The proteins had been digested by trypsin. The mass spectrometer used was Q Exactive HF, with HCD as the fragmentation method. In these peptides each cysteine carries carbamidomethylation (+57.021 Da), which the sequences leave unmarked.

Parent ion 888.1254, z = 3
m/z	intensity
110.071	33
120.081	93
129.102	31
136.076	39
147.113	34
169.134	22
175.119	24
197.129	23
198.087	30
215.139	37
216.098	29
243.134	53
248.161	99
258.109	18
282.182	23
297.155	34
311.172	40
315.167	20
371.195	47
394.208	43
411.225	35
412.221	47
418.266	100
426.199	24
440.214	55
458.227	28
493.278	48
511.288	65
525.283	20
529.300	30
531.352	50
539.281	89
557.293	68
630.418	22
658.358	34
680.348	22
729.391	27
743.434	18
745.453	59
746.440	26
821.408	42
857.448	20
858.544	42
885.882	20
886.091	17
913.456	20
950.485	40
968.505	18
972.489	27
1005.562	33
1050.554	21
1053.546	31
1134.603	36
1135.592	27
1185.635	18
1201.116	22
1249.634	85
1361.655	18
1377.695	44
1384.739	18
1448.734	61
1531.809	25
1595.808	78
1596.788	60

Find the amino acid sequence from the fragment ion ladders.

Converting the precursor at m/z 888.1254 (3+) to neutral mass gives 2661.354 Da.

y ladder, read from the C-terminal end, beginning with water plus a proton (19.018):
y1 147.113: +128.095 = K
y2 248.161: +101.048 = T
y4 418.266: +170.105 = a gap (could be A + V, or G + L/I, in either order)
y5 531.352: +113.086 = L/I
y6 630.418: +99.066 = V
y7 745.453: +115.035 = D
y8 858.544: +113.091 = L/I
y9 1005.562: +147.018 = M(+15.99)
y10 1134.603: +129.041 = E
y11 1249.634: +115.031 = D
y12 1377.695: +128.061 = Q
y13 1448.734: +71.039 = A
y14 1595.808: +147.074 = F
Last y ion to MH+: 1066.55 = an open gap

b series read N-terminus first; origin at a proton (1.007):
b2 243.134: +242.127 = a gap (could be E + L/I, or K + N, in either order)
b3 371.195: +128.061 = Q
b4 458.227: +87.032 = S
b5 557.293: +99.066 = V
b ion 968.505: +411.212 = an open gap

From b 968.505, y 1595.808 and the neutral mass: 99.06 = V

Reading, N- to C-terminus: (242.127 Da)QSV(411.212 Da)VFAQDEM[Oxidation]LDVL(170.105 Da)TK (unresolved stretches are given as masses). Leu and Ile weigh the same, so both are written L.

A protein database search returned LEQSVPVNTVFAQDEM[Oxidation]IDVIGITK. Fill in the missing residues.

242.127 Da is LE, whose residues add up to 242.127.
411.212 Da is PVNT, whose residues add up to 411.212.
170.105 Da is GI, whose residues add up to 170.106.
Calculated mass 2661.357 Da; observed 2661.354 Da.

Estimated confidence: confident, 99%
Assignments: 147.113 (y1 +K); 248.161 (y2 +T); 418.266 (y4 +GI); 531.352 (y5 +I); 630.418 (y6 +V); 745.453 (y7 +D); 858.544 (y8 +I); 1005.562 (y9 +M[Oxidation]); 1134.603 (y10 +E); 1249.634 (y11 +D); 1377.695 (y12 +Q); 1448.734 (y13 +A); 1595.808 (y14 +F); 1053.546 (y19²⁺); 243.134 (b2 +LE); 371.195 (b3 +Q); 458.227 (b4 +S); 557.293 (b5 +V); 968.505 (b9); 129.102 (y1-H2O); 1185.635 (y11-CH4SO); 680.348 (y12-H2O²⁺); 1384.739 (y13-CH4SO); 1531.809 (y14-CH4SO); 440.214 (b4-H2O); 539.281 (b5-H2O); 950.485 (b9-H2O); 1050.554 (b10-NH3); 215.139 (a2); 529.300 (a5); 169.134 (int VP-CO); 197.129 (int VP); 198.087 (int QS-H2O); 216.098 (int QS); 258.109 (int EQ); 297.155 (int QSV-H2O); 311.172 (int PVN); 315.167 (int QSV); 412.221 (int QSVP); 511.288 (int PVNTV); 658.358 (int PVNTVF); 120.081 (immonium F)